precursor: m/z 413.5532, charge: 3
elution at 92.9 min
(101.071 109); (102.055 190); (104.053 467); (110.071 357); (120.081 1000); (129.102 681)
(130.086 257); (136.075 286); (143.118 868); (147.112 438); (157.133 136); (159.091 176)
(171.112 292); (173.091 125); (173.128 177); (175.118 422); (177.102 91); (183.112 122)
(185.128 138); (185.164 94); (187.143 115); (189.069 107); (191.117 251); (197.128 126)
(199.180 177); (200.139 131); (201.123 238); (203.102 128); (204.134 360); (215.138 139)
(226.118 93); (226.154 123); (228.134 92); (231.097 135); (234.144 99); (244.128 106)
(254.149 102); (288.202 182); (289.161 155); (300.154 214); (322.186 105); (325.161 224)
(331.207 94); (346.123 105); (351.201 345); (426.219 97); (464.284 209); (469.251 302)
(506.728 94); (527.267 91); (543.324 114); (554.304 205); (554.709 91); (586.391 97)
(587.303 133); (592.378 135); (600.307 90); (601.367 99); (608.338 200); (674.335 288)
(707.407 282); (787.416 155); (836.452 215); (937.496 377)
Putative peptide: MGLTEDKLFGK (0.99)
Modified residues: none | Monoisotopic mass: 1237.6377 Da | Intensity explained: 42% | Bond coverage: 10 of 10
Peaks accounted for: imm. E 102.06; imm. M 104.05; imm. F 120.08; y(1)-H2O 129.10; y(1)-NH3 130.09; y(1) 147.11; b(2) 189.07; y(2) 204.13; internal TED 346.12; y(3) 351.20; y(4) 464.28; y(8)^2 469.25; y(10)^2 554.30; y(5) 592.38; y(6) 707.41; y(7) 836.45; y(8) 937.50

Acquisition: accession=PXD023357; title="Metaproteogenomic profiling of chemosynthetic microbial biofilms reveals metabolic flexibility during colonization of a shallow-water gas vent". Experimental condition: organism: microbial mat metagenome (Epsilon- and Gammaproteobacteria); material: filamentous microbial biofilm; setting: shallow-water marine gas vent, about 3 m depth; extract: total protein, Laemmli buffer and urea, in-gel trypsin digest; method: label-free nanoLC-MS/MS, C18, Q Exactive HF, data-dependent acquisition. The proteins were cleaved with trypsin.